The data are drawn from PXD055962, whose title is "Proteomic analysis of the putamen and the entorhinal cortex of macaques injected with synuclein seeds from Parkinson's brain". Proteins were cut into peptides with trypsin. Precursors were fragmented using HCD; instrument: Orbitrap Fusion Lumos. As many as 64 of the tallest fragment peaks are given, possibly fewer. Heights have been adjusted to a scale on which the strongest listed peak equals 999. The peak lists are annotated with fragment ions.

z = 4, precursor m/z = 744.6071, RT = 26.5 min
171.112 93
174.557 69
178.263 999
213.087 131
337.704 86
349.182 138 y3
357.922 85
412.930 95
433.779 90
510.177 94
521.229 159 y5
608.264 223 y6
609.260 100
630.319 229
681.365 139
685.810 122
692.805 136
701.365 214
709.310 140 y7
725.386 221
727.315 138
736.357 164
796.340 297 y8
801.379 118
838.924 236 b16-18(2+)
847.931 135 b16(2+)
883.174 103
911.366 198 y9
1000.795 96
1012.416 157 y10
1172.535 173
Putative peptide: QEKPTEKPAETPVATSPTATDSTSGDSSR 90%
Mods: none
Chemical formula: C121H199N35O52
Mass error: -0.3 ppm
From protein: UV excision repair protein RAD23 (RAD23B, A0A2I3LY76)
Order not shown by the fragments: Q1-S16, P17-A19, G25-D26, S27-R29